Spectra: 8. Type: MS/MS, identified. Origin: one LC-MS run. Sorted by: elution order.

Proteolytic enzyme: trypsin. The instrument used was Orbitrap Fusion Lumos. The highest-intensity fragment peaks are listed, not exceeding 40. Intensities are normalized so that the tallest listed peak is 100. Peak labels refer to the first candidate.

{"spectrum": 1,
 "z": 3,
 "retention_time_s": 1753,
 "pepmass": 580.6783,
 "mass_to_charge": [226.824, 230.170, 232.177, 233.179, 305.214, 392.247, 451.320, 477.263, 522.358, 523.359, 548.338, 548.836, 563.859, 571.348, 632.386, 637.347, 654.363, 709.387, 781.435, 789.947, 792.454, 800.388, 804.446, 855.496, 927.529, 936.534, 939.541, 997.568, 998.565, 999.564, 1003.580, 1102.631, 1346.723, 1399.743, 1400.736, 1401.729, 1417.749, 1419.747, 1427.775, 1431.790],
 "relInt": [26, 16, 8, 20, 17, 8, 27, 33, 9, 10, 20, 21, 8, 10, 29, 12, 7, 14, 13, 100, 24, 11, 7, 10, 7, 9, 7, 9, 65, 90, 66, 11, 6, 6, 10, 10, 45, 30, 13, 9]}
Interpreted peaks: cleaved tag (305.214), y1 (451.320), b2 (477.263), y5^2 (563.859), y6^2 (632.386), b5 (800.388)
Hits: {"(+304.21)-GDHGEGK(+304.21)K(+304.21)": 0.90}
Calculated monoisotopic mass: 1739.0148 Da
Mass error: -1.0 ppm

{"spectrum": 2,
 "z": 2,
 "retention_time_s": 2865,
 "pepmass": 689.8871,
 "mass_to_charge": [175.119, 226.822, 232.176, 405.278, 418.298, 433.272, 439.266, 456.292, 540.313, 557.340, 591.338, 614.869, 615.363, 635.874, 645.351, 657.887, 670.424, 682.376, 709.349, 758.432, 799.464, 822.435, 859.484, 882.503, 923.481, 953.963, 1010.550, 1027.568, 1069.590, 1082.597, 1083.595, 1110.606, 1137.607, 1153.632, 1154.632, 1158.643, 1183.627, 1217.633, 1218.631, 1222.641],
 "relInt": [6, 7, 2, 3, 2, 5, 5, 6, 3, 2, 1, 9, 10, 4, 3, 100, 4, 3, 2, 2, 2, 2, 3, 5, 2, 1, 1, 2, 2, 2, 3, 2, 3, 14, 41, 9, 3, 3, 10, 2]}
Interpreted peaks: y1 (175.119), a1 (405.278), b1 (433.272), y4-NH3 (439.266), y4 (456.292), y5-NH3 (540.313), y5 (557.340), b3-CH4SO (645.351), p-CH4SO^2 (657.887), y6 (670.424), b3 (709.349), b4-CH4SO (758.432), y7 (799.464), b4 (822.435), b5-CH4SO (859.484), y8-CH4SO (882.503), b5 (923.481), b7-CH4SO (1027.568)
Hits: {"(+304.21)-QM(+15.99)EITPAIR": 0.90}
Calculated monoisotopic mass: 1377.7611 Da
Mass error: -1.0 ppm

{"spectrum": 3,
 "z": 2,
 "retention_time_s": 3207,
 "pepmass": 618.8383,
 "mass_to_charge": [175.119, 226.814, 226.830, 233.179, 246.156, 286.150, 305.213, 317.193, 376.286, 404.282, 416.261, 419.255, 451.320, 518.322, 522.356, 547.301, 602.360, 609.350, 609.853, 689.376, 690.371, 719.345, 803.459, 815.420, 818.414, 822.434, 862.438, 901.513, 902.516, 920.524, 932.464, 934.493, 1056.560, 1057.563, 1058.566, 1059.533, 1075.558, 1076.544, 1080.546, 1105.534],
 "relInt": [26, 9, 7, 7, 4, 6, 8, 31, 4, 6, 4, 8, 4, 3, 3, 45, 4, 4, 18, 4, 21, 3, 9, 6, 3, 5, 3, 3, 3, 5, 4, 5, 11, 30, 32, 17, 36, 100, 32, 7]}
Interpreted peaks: y1 (175.119), y2-NH3 (286.150), cleaved tag (305.213), b1 (419.255), b2 (518.322), y4 (547.301), b4 (690.371), y6 (719.345), b5 (803.459), y7 (818.414), b6 (934.493)
Hits: {"(+304.21)-NVGDLMQR": 0.99}
Calculated monoisotopic mass: 1235.6617 Da
Mass error: +0.3 ppm

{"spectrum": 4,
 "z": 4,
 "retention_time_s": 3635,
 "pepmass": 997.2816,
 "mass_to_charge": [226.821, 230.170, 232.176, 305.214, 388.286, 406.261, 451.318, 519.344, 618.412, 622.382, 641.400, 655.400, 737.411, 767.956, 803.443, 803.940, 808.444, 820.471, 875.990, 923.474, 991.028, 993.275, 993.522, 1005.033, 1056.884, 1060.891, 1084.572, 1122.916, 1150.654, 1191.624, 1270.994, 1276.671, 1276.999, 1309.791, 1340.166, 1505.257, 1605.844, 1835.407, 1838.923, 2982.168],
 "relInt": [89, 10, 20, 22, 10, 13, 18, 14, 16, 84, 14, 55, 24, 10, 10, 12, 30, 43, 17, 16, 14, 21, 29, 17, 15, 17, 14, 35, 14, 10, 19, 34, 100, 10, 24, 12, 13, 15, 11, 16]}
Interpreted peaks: cleaved tag (305.214), b1 (406.261), y1 (451.318), b2 (519.344), b3 (618.412), y3 (622.382), b7^2 (655.400), b9^2 (767.956), b5 (820.471), b11^2 (875.990), b17^2 (1191.624), b7 (1309.791)
Hits: {"(+304.21)-TIVSDGK(+304.21)PQTDNDTGMISYK(+304.21)DANGNK(+304.21)": 0.90}
Calculated monoisotopic mass: 3985.1209 Da
Mass error: -5.9 ppm

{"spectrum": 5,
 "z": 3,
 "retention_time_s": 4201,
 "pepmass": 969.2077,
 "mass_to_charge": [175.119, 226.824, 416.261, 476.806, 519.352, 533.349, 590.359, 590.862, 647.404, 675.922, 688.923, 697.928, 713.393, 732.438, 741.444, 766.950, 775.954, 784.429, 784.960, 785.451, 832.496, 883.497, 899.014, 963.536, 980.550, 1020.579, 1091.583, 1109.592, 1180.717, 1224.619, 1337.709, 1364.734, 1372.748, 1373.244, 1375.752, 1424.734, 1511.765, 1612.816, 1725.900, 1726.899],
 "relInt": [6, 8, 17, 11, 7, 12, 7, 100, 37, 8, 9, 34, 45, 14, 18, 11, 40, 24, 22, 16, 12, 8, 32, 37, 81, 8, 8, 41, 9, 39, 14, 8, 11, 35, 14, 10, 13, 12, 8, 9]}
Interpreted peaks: y1 (175.119), y4 (416.261), b4^2 (476.806), b5^2 (533.349), b6^2 (590.862), b7^2 (647.404), b8-H2O^2 (688.923), b8^2 (697.928), y7 (713.393), b9-H2O^2 (732.438), b9^2 (741.444), b10-H2O^2 (775.954), y8 (784.429), b10^2 (784.960), b11-H2O^2 (832.496), y9 (883.497), b12^2 (899.014), b13^2 (963.536), y10 (980.550), y11-H2O (1091.583), y11 (1109.592), b6 (1180.717), y12 (1224.619), y13 (1337.709), y14 (1424.734), y15 (1511.765), y16 (1612.816), y17 (1725.900), y17 M+1 (1726.899)
Hits: {"(+304.21)-K(+304.21)GGTIDITSSIDEPVAPAEGIAR": 0.99}
Calculated monoisotopic mass: 2904.6053 Da
Mass error: -1.4 ppm

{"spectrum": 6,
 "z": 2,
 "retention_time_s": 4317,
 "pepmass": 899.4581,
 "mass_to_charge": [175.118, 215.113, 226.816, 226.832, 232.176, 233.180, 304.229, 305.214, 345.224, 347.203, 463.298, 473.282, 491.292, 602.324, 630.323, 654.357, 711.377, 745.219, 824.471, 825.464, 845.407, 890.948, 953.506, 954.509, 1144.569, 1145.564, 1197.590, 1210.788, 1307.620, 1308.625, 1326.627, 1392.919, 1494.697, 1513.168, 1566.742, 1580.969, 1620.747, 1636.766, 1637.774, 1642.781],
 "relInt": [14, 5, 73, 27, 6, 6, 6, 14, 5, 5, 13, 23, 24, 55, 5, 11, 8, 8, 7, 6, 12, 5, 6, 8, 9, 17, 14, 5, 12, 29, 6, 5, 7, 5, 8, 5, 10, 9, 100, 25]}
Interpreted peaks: y1 (175.118), y2-NH3 (215.113), cleaved tag (305.214), y3 (345.224), a1 (463.298), y5 (473.282), b1 (491.292), y6 (602.324), b2 (654.357), b3 (711.377), y8 (845.407), p-NH3^2 (890.948), b5 (953.506), y12 (1307.620)
Hits: {"(+304.21)-WYGLEQDEGALGR": 0.99}
Calculated monoisotopic mass: 1796.9018 Da
Mass error: -0.1 ppm

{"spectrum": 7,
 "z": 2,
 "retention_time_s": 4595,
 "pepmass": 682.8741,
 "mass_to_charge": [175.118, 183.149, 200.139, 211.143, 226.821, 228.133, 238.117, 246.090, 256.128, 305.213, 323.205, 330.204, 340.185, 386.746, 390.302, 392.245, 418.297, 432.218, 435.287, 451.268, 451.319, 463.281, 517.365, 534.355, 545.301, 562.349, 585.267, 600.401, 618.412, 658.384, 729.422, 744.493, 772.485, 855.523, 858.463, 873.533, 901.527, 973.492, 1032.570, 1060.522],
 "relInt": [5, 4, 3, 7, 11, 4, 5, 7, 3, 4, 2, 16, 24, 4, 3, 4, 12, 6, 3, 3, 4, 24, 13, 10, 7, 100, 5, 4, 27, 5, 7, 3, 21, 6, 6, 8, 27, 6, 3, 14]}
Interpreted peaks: int PL-CO (183.149), int NL-CO (200.139), int PL (211.143), int NL (228.133), int MN (246.090), cleaved tag (305.213), int PLE (340.185), b1 (392.245), a2 (435.287), b2 (463.281), a3 (534.355), b3 (562.349), int PLEMN (585.267), a5 (744.493), b5 (772.485), b6 (901.527), y9 (973.492), b7 (1032.570)
Hits: {"(+304.21)-SAVPLEMNLS": 0.99}
Calculated monoisotopic mass: 1363.7342 Da
Mass error: -0.4 ppm
Further peaks fit a co-eluting peptide: (+304.21)-IVTPGTISDEALLQER (3+), giving y1 (175.118), y3 (432.218), b2 (517.365), y4 (545.301), b3 (618.412), y5 (658.384), y6 (729.422), y7 (858.463), b6 (873.533), y9 (1060.522)

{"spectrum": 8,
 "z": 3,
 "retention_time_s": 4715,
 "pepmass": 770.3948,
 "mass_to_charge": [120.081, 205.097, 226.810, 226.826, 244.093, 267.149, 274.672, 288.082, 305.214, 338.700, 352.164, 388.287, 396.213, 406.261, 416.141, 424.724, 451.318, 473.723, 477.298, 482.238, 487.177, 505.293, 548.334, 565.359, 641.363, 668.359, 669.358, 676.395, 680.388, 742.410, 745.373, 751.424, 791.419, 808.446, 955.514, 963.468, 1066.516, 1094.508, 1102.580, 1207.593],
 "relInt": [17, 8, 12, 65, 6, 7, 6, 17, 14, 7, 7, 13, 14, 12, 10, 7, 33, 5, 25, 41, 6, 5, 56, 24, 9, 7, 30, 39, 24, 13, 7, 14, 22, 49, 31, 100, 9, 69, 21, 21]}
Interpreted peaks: Imm-F (120.081), int FG (205.097), int QD (244.093), y2-NH3^2 (274.672), int DGD (288.082), cleaved tag (305.214), int FFG (352.164), y5-NH3^2 (396.213), b1 (406.261), int QDGD (416.141), y1 (451.318), b2 (477.298), b3 (548.334), y2 (565.359), b4 (676.395), y3 (680.388), y4 (751.424), b5 (791.419), y5 (808.446), y6 (955.514), b7 (963.468), a8 (1066.516), b8 (1094.508), y7 (1102.580), b9 (1207.593)
Hits: {"(+304.21)-TAAQDGDMIFFGADNK(+304.21)": 0.99}
Calculated monoisotopic mass: 2308.1655 Da
Mass error: -1.3 ppm